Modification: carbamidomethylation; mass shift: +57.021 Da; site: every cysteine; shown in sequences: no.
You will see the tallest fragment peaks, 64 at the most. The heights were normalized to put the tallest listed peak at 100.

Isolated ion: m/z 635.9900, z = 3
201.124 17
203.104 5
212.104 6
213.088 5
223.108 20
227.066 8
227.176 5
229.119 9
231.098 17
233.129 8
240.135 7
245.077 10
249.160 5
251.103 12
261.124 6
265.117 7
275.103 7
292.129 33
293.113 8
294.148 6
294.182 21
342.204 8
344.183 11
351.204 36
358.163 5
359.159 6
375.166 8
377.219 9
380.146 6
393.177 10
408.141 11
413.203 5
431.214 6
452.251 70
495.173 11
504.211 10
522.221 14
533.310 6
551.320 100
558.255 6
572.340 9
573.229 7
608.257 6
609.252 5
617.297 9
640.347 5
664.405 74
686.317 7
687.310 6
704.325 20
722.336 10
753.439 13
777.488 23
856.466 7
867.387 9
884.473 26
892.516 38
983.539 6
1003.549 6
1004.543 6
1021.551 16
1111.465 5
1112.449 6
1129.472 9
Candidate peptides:
1) YQTELSYEDLIVTGFK | firm
Modifications: none; Precursor mass error: +3.9 ppm; Matched intensity: 82%; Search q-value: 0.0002; Protein match: Juvenile hormone-binding protein-like (LOC113509632, A0A6J1W7P3); Position in protein: 72-87; Protein's organism: Galleria mellonella
Interpreted peaks: 294.182 = y2; 351.204 = y3; 452.251 = y4; 551.320 = y5; 664.405 = y6; 777.488 = y7; 892.516 = y8; 1021.551 = y9; 292.129 = b2; 393.177 = b3; 522.221 = b4; 722.336 = b6; 1129.472 = b9; 533.310 = y5-H2O; 1003.549 = y9-H2O; 275.103 = b2-NH3; 375.166 = b3-H2O; 504.211 = b4-H2O; 617.297 = b5-H2O; 704.325 = b6-H2O; 867.387 = b7-H2O; 1111.465 = b9-H2O; 1112.449 = b9-NH3; 201.124 = internal LS; 203.104 = internal TE-CO; 213.088 = internal TE-H2O; 223.108 = internal SY-CO; 227.066 = internal ED-H2O; 227.176 = internal LI; 229.119 = internal DL; 231.098 = internal TE; 245.077 = internal ED; 251.103 = internal SY; 265.117 = internal YE-CO; 293.113 = internal YE; 342.204 = internal DLI; 344.183 = internal TEL; 358.163 = internal EDL; 359.159 = internal QTE; 380.146 = internal SYE; 408.141 = internal YED; 431.214 = internal TELS; 495.173 = internal SYED

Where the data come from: The sample was sourced from Galleria mellonella. The sample: material: saliva; time: larva; medium: beeswax. Enzyme used for proteolysis: trypsin. Tandem mass spectra were obtained on Q Exactive HF.